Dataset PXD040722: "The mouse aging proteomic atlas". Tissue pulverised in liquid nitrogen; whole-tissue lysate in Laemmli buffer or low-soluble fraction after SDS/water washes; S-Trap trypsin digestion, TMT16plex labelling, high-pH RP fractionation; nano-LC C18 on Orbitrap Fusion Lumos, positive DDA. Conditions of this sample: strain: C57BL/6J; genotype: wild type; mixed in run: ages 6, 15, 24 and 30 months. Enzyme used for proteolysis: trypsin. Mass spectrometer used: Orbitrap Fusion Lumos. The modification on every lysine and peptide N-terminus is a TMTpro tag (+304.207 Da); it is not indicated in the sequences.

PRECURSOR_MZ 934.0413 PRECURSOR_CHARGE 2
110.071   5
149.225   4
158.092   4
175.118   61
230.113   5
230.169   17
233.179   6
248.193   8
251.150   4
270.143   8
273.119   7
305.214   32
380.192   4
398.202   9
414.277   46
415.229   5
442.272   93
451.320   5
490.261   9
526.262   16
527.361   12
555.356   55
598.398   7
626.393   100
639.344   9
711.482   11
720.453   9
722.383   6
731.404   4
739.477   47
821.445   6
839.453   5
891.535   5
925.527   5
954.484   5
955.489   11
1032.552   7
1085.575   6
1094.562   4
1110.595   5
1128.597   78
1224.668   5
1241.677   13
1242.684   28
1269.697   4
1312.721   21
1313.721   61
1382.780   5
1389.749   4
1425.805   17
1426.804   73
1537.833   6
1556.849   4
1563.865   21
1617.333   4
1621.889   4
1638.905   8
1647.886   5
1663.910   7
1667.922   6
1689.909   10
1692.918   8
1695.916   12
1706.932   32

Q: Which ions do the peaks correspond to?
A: 175.118 is y1 +R, 490.261 is y4 +TVD, 731.404 is y6 +QL, 1128.597 is y10, 1241.677 is y11 +I, 1312.721 is y12 +A, 1425.805 is y13 +L, 442.272 is b1 +H, 555.356 is b2 +L, 626.393 is b3 +A, 739.477 is b4 +I, 158.092 is y1-NH3, 273.119 is y2-NH3, 1110.595 is y10-H2O, 414.277 is a1, 527.361 is a2, 598.398 is a3, 711.482 is a4, 925.527 is prec-NH3^2+, 230.113 is internal TQ, 270.143 is internal PAT, 398.202 is internal PATQ, 526.262 is internal PATQQ, 639.344 is internal PATQQL, 110.071 is H immonium, 305.214 is intact tag

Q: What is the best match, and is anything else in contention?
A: HLAIPATQQLTVDR
Assignment confidence: confident